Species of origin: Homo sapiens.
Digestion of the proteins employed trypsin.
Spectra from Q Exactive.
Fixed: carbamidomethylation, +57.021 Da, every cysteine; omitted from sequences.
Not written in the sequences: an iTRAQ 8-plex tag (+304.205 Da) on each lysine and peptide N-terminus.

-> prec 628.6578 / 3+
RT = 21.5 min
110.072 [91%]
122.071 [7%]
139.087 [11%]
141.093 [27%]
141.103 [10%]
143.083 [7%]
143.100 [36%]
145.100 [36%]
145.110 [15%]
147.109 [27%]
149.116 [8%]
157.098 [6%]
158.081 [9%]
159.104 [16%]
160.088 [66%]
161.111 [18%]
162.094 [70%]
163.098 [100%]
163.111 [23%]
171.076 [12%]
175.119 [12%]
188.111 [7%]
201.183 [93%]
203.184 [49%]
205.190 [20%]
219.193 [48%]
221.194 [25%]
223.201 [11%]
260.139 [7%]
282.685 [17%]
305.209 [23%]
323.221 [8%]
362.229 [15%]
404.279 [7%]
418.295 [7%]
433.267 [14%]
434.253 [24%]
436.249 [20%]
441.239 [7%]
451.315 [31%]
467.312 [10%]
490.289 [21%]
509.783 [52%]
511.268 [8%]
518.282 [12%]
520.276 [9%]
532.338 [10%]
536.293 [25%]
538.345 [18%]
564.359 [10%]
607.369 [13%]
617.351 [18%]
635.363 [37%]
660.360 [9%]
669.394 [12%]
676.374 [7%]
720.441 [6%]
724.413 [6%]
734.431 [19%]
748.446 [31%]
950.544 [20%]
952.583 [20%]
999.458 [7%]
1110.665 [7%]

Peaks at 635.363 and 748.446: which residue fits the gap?
Measured gap 113.083 versus residue mass 113.084: a match to leucine or isoleucine (L/I).

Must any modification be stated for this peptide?
No, none.

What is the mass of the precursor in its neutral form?
The neutral mass is 1882.952 Da, from (m/z − 1.00728) × 3.

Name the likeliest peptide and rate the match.
GSSVIHCDADSK
Assignment confidence: 99%
Other possibilities: none close

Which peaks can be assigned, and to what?
110.072 is immonium H; 305.209 is whole tag; 362.229 is b1; 434.253 is b6-H2O 2+; 451.315 is y1; 518.282 is b3-H2O; 536.293 is b3; 538.345 is y2; 607.369 is a4; 617.351 is b4-H2O; 635.363 is b4; 724.413 is y4; 748.446 is b5; 999.458 is y6

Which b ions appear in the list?
b1, b3, b4 and b5.

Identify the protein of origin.
C4b-binding protein alpha chain (C4BPA, P04003), residues 275 to 286.

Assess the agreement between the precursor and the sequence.
Against the calculated m/z of 628.6629, the error is -8.1 ppm.

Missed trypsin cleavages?
It has none.